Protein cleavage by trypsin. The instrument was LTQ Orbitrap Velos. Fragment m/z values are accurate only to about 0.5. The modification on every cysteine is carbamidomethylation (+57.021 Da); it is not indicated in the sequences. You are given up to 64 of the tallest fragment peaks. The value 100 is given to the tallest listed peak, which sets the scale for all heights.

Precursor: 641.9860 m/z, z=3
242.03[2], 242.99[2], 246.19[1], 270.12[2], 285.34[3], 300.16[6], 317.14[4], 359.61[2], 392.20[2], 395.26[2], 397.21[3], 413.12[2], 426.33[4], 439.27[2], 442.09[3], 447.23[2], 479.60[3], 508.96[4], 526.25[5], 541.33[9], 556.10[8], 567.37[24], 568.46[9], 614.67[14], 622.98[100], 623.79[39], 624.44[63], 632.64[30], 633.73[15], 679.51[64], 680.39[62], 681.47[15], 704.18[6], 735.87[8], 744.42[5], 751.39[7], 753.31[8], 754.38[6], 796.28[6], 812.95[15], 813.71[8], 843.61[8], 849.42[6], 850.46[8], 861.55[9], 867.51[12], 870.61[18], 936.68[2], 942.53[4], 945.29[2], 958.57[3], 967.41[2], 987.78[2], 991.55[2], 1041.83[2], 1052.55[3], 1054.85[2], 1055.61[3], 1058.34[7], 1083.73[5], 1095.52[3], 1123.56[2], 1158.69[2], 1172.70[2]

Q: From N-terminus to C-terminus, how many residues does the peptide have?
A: 17 residues.

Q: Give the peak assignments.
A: y6+ 753.31 | y7+ +N 867.51 | y9++ +DV 541.33 | y10++ +Y 622.98 | y11++ +I 679.51 | y14++ +PGL 812.95 | y15++ +D 870.61 | b3+ +ALD 300.16 | b4+ +P 397.21 | b6+ +GL 567.37 | b8+ +IY 843.61 | b9+ +D 958.57 | b14++ 744.42 | y7-H2O+ 849.42 | y7-NH3+ 850.46 | y15-H2O++ 861.55 | b6+ 13C 568.46

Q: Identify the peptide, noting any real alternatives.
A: ALDPGLIYDVNSNDYVR (very strong)